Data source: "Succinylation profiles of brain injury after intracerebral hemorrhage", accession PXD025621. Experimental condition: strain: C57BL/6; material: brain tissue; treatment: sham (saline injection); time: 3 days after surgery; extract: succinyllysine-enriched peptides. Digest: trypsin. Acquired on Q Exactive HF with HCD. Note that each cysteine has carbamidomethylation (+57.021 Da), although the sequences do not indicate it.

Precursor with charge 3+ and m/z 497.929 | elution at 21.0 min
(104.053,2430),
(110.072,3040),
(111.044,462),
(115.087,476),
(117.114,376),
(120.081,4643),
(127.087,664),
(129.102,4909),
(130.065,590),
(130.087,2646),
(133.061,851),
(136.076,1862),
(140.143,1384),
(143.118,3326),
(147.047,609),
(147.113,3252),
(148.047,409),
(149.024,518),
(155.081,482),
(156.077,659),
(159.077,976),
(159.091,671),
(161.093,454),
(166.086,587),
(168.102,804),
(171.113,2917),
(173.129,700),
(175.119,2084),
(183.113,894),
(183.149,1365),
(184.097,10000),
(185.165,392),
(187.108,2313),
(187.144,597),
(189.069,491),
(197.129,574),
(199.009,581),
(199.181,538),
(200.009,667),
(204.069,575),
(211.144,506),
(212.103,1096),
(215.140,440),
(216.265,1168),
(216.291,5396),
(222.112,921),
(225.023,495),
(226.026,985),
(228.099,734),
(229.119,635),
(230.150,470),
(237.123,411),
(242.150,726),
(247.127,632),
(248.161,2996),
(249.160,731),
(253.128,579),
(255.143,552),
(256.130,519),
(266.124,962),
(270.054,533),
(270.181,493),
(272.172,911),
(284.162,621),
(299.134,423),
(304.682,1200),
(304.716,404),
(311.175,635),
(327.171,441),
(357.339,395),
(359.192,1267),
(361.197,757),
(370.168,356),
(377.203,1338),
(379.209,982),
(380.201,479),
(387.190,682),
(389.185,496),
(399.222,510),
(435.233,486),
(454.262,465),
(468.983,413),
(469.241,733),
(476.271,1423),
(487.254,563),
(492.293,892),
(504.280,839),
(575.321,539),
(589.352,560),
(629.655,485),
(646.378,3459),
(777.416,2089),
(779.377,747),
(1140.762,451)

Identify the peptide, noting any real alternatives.
VAASSAK(succ)MGLVETK
Chance of being right: 99%
Competing matches: none in contention

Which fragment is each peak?
y(1)	147.113
y(2)	248.161
y(3)	377.203
y(4)	476.271
y(5)	589.352
y(6)	646.378
y(7)	777.416
b(2)	171.113
b(3)	242.150
b(6)	487.254
y(1)-H2O	129.102
y(1)-NH3	130.087
y(2)-H2O	230.150
y(3)-H2O	359.192
b(4)-H2O	311.175
b(6)-H2O	469.241
a(2)	143.118
internal-GLV	270.181
internal-SAK(succ)	387.190
internal-GLVE	399.222
imm(M)	104.053

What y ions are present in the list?
y1, y2, y3, y4, y5, y6 and y7.